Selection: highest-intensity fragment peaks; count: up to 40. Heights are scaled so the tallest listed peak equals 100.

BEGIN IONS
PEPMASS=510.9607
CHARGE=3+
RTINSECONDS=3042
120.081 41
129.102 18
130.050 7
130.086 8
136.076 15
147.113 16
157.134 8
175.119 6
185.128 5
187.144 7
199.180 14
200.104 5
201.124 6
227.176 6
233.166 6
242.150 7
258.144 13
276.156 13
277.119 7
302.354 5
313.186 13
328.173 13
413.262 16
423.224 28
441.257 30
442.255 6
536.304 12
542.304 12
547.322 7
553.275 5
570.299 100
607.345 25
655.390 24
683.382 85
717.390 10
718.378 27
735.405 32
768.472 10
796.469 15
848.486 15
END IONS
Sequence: RGNLELIQALFEK (prob. 99%)
Calculated monoisotopic mass: 1529.8566 Da; Error: +2.4 ppm; Cleavages seen: 10 of 12; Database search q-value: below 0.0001; Measured neutral mass: 1529.860 Da; Order not fixed by the main ion series: R1-N3
Marked peaks: 120.081 -> imm(F); 129.102 -> y1-H2O; 130.086 -> y1-NH3; 147.113 -> y1; 157.134 -> internal AL-CO; 185.128 -> internal AL; 199.180 -> internal LI-CO; 200.104 -> internal QA; 227.176 -> internal LI; 242.150 -> internal IQ; 258.144 -> y2-H2O; 276.156 -> y2; 277.119 -> internal FE; 313.186 -> internal IQA; 328.173 -> b3; 413.262 -> a4; 423.224 -> y3; 441.257 -> b4; 536.304 -> y4; 542.304 -> a5; 553.275 -> b5-NH3; 570.299 -> b5; 607.345 -> y5; 655.390 -> a6; 683.382 -> b6; 717.390 -> y6-H2O; 718.378 -> y6-NH3; 735.405 -> y6; 768.472 -> a7; 796.469 -> b7; 848.486 -> y7

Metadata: This sample is of Giardia duodenalis assemblage B origin. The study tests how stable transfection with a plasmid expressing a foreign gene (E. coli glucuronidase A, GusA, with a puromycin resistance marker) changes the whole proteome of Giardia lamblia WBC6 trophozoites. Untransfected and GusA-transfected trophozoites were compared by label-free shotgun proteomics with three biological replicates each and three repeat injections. Recorded for this sample: strain: WBC6; material: trophozoites; genotype: wild type (untransfected); medium: modified TYI-S-33. Protease for the digest: trypsin. The spectra come from Q Exactive HF, and fragmentation was by HCD.